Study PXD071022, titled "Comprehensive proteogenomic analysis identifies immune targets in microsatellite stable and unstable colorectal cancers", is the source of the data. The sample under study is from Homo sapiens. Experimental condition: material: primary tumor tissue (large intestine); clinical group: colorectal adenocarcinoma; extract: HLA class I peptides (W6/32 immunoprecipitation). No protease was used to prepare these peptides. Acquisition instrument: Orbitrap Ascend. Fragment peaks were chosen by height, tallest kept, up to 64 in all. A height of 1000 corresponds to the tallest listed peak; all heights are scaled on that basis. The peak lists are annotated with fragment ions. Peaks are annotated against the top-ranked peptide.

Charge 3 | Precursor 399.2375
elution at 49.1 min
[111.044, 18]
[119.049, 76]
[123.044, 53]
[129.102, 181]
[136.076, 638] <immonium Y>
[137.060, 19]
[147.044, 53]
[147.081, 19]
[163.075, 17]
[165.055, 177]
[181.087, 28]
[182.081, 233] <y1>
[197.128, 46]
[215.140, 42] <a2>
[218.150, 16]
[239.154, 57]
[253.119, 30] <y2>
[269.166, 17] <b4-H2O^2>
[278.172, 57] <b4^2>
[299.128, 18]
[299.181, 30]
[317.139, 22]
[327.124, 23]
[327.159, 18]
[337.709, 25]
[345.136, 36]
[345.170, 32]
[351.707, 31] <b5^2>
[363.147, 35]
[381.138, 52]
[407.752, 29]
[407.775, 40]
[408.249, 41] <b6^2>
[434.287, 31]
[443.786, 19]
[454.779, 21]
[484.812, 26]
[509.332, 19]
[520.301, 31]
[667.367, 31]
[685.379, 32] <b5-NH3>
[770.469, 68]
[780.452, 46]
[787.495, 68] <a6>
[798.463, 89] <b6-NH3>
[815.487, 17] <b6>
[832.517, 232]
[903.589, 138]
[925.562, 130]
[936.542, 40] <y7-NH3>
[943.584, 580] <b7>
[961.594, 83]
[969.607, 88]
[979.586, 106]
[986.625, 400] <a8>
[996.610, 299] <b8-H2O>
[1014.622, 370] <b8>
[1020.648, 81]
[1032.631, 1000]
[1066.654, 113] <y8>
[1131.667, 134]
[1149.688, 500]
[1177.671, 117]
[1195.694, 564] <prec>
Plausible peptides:
1) EIRRFIKAY, 0.99
Modified residues: none; Molecular formula: C56H90N16O13; Theoretical neutral mass: 1194.6873 Da; Precursor mass error: +2.8 ppm; Explained intensity: 48%; Cleavages seen: 6 of 8; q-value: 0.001; Protein: Chromodomain-helicase-DNA-binding protein 2 (CHD2, O14647); Position in protein: 1135-1143; Organism: Homo sapiens; Observed mass: 1194.691 Da